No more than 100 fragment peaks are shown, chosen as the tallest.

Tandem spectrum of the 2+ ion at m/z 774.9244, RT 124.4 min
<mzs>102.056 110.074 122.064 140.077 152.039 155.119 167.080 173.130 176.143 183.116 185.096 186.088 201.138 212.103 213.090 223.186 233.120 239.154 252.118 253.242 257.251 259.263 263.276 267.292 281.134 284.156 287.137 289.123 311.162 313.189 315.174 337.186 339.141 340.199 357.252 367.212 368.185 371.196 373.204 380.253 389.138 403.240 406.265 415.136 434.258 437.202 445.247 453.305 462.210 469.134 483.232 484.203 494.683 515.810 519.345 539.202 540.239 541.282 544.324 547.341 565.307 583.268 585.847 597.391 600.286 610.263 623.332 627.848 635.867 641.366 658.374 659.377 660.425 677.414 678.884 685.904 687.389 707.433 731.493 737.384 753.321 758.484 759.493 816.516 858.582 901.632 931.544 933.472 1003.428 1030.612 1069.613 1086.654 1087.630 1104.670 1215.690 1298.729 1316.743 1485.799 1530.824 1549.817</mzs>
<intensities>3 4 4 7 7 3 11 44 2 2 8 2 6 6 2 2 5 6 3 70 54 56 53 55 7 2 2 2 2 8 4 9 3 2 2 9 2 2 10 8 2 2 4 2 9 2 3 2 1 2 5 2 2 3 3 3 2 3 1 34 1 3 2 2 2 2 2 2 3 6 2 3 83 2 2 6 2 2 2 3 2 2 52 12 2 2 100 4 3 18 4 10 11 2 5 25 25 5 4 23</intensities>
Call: [TMTpro]-EILVGDVGQTVD
Match confidence: 99%
Also possible: nothing close
Monoisotopic mass: 1547.8367 Da
Precursor mass error: -1.6 ppm
Matched intensity: 38%
Bonds covered: 10 of 11
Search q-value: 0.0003
Organism: Cricetulus griseus
Termini: one end was not made by the enzyme
Assigned peaks: b1 = 434.26, b2 = 547.34, b3 = 660.43, b4 = 759.49, b5 = 816.52, b6 = 931.54, b7 = 1030.61, b8 = 1087.63, b9 = 1215.69, b10 = 1316.74, b8-H2O = 1069.61, b10-H2O = 1298.73, a1 = 406.27, a2 = 519.35, internal GQT = 287.14, imm(E) = 102.06

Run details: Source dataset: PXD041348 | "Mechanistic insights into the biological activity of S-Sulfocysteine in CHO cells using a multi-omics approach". In terms of species, the sample is from Cricetulus griseus. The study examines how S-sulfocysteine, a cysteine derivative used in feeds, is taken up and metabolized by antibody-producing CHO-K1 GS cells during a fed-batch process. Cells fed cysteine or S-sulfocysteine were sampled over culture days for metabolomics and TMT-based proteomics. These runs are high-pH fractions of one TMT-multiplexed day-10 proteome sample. The sample: run type: fraction series; strain: CHO-K1 GS; material: cells; extract: tryptic peptides, high pH reversed-phase fraction; fraction: fraction 1. Digested with trypsin. Instrument used: timsTOF Pro.